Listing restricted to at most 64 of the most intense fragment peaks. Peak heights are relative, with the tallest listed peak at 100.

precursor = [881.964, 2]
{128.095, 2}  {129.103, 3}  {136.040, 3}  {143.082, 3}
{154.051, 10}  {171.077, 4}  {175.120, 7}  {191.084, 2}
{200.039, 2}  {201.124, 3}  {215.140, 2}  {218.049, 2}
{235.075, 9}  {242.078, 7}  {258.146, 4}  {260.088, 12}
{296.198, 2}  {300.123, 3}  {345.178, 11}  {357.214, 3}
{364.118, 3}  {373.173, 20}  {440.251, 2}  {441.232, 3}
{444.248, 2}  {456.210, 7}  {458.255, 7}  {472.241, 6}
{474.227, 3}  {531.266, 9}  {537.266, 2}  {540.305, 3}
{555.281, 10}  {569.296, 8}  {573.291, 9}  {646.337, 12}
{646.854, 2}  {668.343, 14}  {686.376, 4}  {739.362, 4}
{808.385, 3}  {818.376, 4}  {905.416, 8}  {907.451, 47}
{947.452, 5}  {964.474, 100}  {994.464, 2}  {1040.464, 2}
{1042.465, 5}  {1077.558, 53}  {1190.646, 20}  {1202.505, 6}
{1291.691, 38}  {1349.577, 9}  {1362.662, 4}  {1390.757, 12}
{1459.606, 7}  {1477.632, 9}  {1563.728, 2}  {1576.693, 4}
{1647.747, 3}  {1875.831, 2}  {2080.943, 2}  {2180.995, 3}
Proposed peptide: DSGLVTLLGPAAHGGGGQR 99%
Elemental formula: C74H123N25O25 | Calculated monoisotopic mass: 1761.9122 Da | Share of listed intensity explained: 68% | Bond coverage: 10 of 18 | Taxon: Streptomyces rimosus | Residues the ladder does not order: D1-G3, P10-A11, A12-H13, G14-Q18
Marked peaks:
{128.095, 2}(?)  {129.103, 3}(?)  {136.040, 3}(?)  {143.082, 3}(int AA)
{154.051, 10}(?)  {171.077, 4}(?)  {175.120, 7}(y1)  {191.084, 2}(?)
{200.039, 2}(?)  {201.124, 3}(int VT)  {215.140, 2}(int TL)  {218.049, 2}(?)
{235.075, 9}(?)  {242.078, 7}(b3-H2O)  {258.146, 4}(int SGL)  {260.088, 12}(b3)
{296.198, 2}(?)  {300.123, 3}(?)  {345.178, 11}(a4)  {357.214, 3}(int SGLV)
{364.118, 3}(?)  {373.173, 20}(b4)  {440.251, 2}(?)  {441.232, 3}(?)
{444.248, 2}(a5)  {456.210, 7}(?)  {458.255, 7}(?)  {472.241, 6}(b5)
{474.227, 3}(y11-NH3(2+))  {531.266, 9}(y6)  {537.266, 2}(?)  {540.305, 3}(?)
{555.281, 10}(b6-H2O)  {569.296, 8}(?)  {573.291, 9}(b6)  {646.337, 12}(?)
{646.854, 2}(?)  {668.343, 14}(?)  {686.376, 4}(b7)  {739.362, 4}(y8)
{808.385, 3}(?)  {818.376, 4}(?)  {905.416, 8}(?)  {907.451, 47}(y10)
{947.452, 5}(y11-NH3)  {964.474, 100}(y11)  {994.464, 2}(?)  {1040.464, 2}(?)
{1042.465, 5}(?)  {1077.558, 53}(y12)  {1190.646, 20}(y13)  {1202.505, 6}(?)
{1291.691, 38}(y14)  {1349.577, 9}(?)  {1362.662, 4}(?)  {1390.757, 12}(y15)
{1459.606, 7}(?)  {1477.632, 9}(?)  {1563.728, 2}(?)  {1576.693, 4}(?)
{1647.747, 3}(?)  {1875.831, 2}(?)  {2080.943, 2}(?)  {2180.995, 3}(?)

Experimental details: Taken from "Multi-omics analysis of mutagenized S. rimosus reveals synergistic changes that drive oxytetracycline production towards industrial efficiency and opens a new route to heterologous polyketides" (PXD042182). Source species: Streptomyces rimosus subsp. rimosus. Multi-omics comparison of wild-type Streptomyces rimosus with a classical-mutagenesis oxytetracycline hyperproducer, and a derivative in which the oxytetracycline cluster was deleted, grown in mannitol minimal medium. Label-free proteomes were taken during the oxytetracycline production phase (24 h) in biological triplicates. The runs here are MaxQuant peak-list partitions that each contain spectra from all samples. Glass-bead lysis in ammonium bicarbonate, trifluoroethanol, DTT/iodoacetamide, trypsin digestion, SepPak cleanup; nanoLC C18 67 min gradient on Q Exactive Plus, data-dependent top 10 HCD; MaxQuant label-free quantification. Sample details: material: cells. Digested with trypsin. Fragment peaks have been charge-reduced to 1+ wherever their charge could be determined.